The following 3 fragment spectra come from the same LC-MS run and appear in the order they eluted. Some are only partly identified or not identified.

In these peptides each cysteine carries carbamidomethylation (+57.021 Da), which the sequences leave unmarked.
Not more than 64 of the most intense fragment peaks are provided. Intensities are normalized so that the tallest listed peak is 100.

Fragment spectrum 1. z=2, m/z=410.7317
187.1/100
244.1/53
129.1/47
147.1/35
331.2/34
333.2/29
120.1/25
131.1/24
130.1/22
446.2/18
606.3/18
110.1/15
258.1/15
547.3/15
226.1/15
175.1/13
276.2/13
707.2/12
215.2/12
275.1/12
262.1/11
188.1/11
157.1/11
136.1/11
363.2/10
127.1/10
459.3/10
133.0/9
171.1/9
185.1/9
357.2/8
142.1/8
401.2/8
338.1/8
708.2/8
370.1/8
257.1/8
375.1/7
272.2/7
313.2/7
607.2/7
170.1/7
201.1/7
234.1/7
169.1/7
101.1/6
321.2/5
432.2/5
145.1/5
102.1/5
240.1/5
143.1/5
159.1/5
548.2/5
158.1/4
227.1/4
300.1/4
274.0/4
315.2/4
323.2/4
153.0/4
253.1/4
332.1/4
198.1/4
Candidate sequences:
1. DVFKSPK	85%
What each peak is: 147.1 [y1] | 244.1 [y2] | 331.2 [y3] | 459.3 [y4] | 606.3 [y5] | 215.2 [b2] | 129.1 [y1-H2O] | 226.1 [y2-H2O] | 313.2 [y3-H2O] | 187.1 [a2] | 120.1 [Imm-F] | 607.2 [y5 13C]

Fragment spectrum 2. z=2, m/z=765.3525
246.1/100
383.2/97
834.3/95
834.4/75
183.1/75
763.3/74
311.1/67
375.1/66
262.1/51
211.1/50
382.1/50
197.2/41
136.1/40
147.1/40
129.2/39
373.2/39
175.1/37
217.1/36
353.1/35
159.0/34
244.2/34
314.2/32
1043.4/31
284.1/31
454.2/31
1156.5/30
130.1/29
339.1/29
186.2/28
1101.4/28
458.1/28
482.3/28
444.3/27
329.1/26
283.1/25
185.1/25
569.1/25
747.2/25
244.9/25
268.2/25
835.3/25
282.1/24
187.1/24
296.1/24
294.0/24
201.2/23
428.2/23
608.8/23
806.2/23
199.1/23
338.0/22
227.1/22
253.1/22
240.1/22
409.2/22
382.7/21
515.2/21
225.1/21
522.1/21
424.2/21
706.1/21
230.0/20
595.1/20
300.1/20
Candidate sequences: no peptide assigned

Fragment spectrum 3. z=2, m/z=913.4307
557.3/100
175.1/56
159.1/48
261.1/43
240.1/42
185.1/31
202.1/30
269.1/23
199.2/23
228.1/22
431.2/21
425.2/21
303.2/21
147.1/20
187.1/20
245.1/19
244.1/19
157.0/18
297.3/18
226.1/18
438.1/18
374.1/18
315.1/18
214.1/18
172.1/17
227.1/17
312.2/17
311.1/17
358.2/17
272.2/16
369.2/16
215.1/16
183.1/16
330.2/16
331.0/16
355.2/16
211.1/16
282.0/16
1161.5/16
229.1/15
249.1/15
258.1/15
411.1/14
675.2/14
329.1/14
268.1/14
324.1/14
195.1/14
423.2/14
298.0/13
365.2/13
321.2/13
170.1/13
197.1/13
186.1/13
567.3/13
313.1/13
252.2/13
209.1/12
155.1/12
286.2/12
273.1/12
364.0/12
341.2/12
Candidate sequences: no peptide assigned

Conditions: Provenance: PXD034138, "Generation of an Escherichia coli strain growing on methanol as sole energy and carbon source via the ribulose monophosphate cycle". Sample from Escherichia coli. Cell pellets were lysed in 8 M urea by sonication, then reduced (TCEP), alkylated (iodoacetamide) and digested with trypsin. Peptides were desalted on C18 and analysed by nanoLC (M-Class, C18) on an Orbitrap Fusion Lumos. Recorded for this sample: material: cells. Digestion protease: trypsin. Measurements were performed with Orbitrap Fusion Lumos as the instrument. Fragment tolerance: 0.5 m/z.